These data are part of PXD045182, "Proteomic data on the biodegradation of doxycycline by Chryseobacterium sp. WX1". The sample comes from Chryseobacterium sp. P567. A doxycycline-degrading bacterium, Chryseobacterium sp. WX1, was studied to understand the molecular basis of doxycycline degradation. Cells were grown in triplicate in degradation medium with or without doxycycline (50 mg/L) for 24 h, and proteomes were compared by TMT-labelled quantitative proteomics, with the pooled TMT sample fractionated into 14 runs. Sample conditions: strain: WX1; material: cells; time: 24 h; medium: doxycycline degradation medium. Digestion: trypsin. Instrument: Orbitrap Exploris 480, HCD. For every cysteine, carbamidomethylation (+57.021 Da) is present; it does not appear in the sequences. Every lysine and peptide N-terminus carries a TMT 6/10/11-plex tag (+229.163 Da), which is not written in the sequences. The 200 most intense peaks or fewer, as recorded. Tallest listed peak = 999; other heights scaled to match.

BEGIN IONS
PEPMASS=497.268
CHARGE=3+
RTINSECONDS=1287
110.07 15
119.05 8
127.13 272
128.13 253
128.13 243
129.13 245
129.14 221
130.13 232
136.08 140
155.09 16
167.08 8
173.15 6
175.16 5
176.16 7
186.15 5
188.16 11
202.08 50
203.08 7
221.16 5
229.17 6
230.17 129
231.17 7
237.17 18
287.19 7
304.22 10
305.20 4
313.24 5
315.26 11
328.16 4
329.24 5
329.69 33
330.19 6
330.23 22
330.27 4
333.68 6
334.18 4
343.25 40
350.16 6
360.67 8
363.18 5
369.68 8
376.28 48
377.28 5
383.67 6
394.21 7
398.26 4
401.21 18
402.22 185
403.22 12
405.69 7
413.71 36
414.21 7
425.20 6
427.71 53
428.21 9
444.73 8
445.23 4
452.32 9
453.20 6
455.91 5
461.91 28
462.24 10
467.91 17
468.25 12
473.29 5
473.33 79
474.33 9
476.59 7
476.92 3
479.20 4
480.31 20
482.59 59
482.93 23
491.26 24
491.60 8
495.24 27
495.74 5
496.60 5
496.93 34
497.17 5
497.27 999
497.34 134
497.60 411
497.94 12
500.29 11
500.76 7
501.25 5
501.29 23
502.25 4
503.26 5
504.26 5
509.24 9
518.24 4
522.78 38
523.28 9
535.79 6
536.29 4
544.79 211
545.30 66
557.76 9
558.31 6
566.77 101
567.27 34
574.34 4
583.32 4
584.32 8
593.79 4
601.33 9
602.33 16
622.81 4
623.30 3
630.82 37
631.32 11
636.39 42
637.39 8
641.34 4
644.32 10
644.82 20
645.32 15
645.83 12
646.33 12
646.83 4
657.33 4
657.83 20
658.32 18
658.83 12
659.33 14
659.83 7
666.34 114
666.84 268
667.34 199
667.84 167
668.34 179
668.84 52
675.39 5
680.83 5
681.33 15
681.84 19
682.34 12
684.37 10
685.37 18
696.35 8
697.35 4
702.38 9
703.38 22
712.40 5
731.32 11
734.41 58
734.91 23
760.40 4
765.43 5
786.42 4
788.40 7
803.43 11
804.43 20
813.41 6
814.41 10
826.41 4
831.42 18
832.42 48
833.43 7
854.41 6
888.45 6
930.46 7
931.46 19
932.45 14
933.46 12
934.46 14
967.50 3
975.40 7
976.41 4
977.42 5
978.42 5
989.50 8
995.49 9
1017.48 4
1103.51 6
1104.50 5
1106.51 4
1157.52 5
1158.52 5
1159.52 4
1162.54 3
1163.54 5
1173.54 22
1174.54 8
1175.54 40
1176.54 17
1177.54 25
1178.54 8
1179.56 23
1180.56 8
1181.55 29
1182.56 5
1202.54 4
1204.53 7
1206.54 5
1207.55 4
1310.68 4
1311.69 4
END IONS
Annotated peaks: 376.28 = y1 +K, 473.33 = y2 +P, 237.17 = y2^2, 636.39 = y3 +Y, 394.21 = y4^2 +E[Cation:Na], 444.73 = y5^2 +T, 989.50 = y6 +T, 544.79 = y7^2 +V, 287.19 = b1 +G, 402.22 = b2 +D, 501.29 = b3 +V, 602.33 = b4 +T, 703.38 = b5 +T, 854.41 = b6 +E[Cation:Na], 1017.48 = b7 +Y, 535.79 = y7-18^2, 593.79 = y8-17^2, 584.32 = b4-18, 685.37 = b5-18, 473.29 = a3, 574.34 = a4, 675.39 = a5, 826.41 = a6, 491.26 = parent-18^3, 497.27 = parent^3, 453.20 = int(VTTE[Cation:Na]), 136.08 = imm. Y, 230.17 = whole tag, 127.13 = tag reporter, 128.13 = tag reporter, 128.13 = tag reporter, 129.13 = tag reporter, 129.14 = tag reporter, 130.13 = tag reporter, 231.17 = whole tag isotope, 377.28 = y1 isotope, 403.22 = b2 isotope, 445.23 = y5^2 isotope, 474.33 = y2 isotope, 491.60 = parent-18^3 isotope, 497.60 = parent^3 isotope, 497.94 = parent^3 2nd isotope, 536.29 = y7-18^2 isotope, 545.30 = y7^2 isotope, 637.39 = y3 isotope
Putative peptide: GDVTTEYPK + a sodium ion in place of a proton (+21.982 Da) (site open)
P(correct): 90%